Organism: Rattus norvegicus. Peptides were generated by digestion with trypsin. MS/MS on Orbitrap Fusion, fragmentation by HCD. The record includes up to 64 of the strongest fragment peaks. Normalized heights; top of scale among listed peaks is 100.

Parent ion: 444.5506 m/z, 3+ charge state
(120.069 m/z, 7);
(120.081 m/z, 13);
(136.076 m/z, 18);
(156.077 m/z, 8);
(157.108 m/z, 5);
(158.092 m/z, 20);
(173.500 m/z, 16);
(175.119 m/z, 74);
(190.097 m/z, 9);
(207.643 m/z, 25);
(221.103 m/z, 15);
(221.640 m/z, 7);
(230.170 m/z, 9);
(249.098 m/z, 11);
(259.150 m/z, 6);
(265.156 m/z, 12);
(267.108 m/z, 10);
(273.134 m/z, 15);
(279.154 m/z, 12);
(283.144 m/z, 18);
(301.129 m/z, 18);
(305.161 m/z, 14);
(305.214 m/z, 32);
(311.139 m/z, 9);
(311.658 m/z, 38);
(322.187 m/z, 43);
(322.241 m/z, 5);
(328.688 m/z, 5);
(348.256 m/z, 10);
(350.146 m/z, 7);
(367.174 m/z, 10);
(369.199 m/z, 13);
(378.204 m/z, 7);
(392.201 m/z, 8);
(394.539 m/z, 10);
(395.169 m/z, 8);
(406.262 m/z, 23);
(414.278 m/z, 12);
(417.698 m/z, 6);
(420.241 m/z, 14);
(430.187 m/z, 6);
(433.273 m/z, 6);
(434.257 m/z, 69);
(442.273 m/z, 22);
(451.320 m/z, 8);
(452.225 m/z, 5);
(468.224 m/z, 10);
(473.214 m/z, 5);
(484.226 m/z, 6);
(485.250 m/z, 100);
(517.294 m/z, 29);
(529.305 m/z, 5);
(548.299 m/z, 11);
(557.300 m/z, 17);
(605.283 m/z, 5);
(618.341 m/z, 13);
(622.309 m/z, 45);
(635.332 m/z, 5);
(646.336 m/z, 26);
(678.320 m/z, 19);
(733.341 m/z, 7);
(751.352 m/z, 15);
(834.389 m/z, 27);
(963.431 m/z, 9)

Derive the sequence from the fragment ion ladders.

Precursor m/z 444.5506, charge 3+, neutral mass 1330.630 Da.

y ions in order from the C-terminus, measured from water plus a proton (19.018):
y1 175.119: +156.101 = R
y2 322.187: +147.068 = F
y3 485.250: +163.063 = Y
y4 622.309: +137.059 = H
y5 751.352: +129.043 = E
Difference between MH+ and the last y ion: 580.29 = a gap that could be E + M(+15.99), after taking off the terminal +304.21

What the steps support is {580.29}EHYFR; they leave the rest open.

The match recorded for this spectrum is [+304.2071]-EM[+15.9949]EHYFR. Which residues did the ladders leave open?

[+304.2071]-EM[+15.9949] accounts for the 580.29 gap (calc. 580.285).
Whole peptide: calculated 1330.630 Da, measured 1330.630.

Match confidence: high
What each peak is:
485.250: y3
175.119: y1
434.257: b1
622.309: y4
322.187: y2
311.658: y4^2
305.214: whole tag
517.294: b2-CH4SO
834.389: y6-CH4SO
646.336: b3-CH4SO
406.262: a1
158.092: y1-NH3
301.129: int(HY)
136.076: imm. Y
283.144: int(YF-CO)
751.352: y5
273.134: int(HY-CO)
305.161: y2-NH3
120.081: imm. F
249.098: int(EH-H2O)
468.224: y3-NH3
267.108: int(EH)
367.174: y5-H2O^2
311.139: int(YF)
733.341: y5-H2O
605.283: y4-NH3
157.108: y1-H2O